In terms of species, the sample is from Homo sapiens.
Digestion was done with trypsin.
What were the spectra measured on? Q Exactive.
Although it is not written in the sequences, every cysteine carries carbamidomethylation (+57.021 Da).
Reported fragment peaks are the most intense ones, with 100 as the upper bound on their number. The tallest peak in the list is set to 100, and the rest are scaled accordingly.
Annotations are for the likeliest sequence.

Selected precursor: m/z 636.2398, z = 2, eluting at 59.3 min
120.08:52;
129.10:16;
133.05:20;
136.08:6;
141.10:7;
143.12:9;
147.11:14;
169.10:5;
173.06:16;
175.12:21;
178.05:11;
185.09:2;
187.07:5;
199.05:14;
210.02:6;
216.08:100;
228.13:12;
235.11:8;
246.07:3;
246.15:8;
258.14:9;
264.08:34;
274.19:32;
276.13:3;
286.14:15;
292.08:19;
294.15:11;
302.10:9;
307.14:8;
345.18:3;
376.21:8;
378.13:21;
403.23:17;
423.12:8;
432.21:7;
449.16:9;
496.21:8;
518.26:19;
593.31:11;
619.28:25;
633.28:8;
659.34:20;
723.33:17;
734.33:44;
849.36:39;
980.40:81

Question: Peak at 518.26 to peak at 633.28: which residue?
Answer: gap=115.02; residue=aspartate (D); residue mass=115.03

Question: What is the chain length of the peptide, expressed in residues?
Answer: A total of 10 residues.

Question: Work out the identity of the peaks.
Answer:
ion	m/z
y8+	980.40
y6+	734.33
y7+	849.36
a2+	264.08
y2+	274.19
y1+	175.12
b2+	292.08
y4+	518.26
y3+	403.23
b3+	423.12
y5+	633.28

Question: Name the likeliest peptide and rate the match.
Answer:
1. CMMDTDDEVR (prob. 0.99)

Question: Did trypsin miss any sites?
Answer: None present.

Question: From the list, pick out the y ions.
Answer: y1, y2, y3, y4, y5, y6, y7 and y8.

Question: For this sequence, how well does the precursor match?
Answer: The deviation from the calculated m/z of 636.2387 is +1.8 ppm.

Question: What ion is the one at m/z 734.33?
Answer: The ion at m/z 734.33 is y6+, corresponding to the last 6 residues (TDDEVR), charge 1+.